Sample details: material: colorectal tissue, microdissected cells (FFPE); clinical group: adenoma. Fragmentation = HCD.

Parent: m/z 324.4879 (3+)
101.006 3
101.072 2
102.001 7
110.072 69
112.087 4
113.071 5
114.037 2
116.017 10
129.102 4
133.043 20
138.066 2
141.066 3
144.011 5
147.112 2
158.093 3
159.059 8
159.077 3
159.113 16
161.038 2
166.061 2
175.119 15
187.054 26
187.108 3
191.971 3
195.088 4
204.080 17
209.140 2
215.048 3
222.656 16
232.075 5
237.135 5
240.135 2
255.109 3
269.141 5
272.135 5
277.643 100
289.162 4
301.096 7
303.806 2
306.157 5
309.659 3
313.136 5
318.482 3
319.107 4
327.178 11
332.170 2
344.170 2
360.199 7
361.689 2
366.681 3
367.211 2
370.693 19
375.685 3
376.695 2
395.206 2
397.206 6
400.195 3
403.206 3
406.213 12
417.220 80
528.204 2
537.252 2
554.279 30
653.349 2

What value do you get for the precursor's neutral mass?
The m/z less the proton mass (1.00728), all multiplied by 3, is 970.442 Da.

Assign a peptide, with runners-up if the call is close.
  C(cam)ASVHGANR [99%]

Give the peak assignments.
y1 = 175.12, y2 = 289.16, y3 = 360.20, y4 = 417.22, y5 = 554.28, y5²⁺ = 277.64, y6 = 653.35, y6²⁺ = 327.18, y7²⁺ = 370.69, y8²⁺ = 406.21, b2 = 232.08, b3 = 319.11, y1-NH3 = 158.09, y2-NH3 = 272.14, y4-NH3 = 400.20, y5-NH3 = 537.25, y7-H2O²⁺ = 361.69, y8-H2O²⁺ = 397.21, b3-H2O = 301.10, a1 = 133.04, a2 = 204.08, precursor-H2O³⁺ = 318.48, int(AS-H2O) = 141.07, int(AS) = 159.08, int(SV-CO) = 159.11, int(SV) = 187.11, int(HG) = 195.09, int(VH-CO) = 209.14, int(VH) = 237.14, int(ASVH) = 395.21, imm(H) = 110.07, imm(R-NH3) = 112.09

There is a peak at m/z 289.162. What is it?
Assignment for m/z 289.162: y2, i.e. the last 2 residues (NR), charge 1+.

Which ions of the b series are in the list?
b2 and b3.

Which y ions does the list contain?
y1, y2, y3, y4, y5, y6, y7 and y8.